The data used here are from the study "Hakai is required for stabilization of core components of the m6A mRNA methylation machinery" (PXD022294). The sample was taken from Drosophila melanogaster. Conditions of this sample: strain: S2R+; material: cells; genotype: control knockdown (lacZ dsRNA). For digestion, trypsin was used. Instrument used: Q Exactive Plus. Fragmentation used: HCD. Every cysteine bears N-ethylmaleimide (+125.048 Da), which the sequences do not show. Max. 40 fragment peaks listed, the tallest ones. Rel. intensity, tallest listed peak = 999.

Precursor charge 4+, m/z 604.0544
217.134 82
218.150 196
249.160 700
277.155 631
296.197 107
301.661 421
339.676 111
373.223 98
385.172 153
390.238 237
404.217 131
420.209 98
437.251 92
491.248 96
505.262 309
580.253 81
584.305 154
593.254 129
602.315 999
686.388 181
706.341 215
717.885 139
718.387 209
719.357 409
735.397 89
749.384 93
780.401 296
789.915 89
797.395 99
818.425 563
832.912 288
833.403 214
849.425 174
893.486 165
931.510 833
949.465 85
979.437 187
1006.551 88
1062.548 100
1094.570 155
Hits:
#1 YGDKEIEGSPFKLEAFPTGEAK (almost certain, 99%)
Modified residues: none | Chemical formula: C110H165N25O36 | Error: +1.5 ppm | Bond coverage: 12 of 21 | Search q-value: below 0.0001 | Protein: Filamin-A (cher, Q9VEN1) | Residues: 1203-1224 | Measured neutral mass: 2412.188 Da | Residues the ladder does not order: Y1-E5, G8-S9, P10-K12, G19-E20, A21-K22
Peak identities: y_2 at 218.150, y_6++ at 301.661, int(PFK) at 373.223, int(PTGE) at 385.172, y_4 at 404.217, y_5 at 505.262, y_6-H2O at 584.305, b_5 at 593.254, y_6 at 602.315, int(PFKLEA) at 686.388, b_6 at 706.341, y_13++ at 717.885, y_13++ isotope at 718.387, y_7 at 749.384, y_15++ at 789.915, b_14++ at 797.395, b_15++ at 832.912, y_9 at 949.465, b_9 at 979.437, y_10 at 1062.548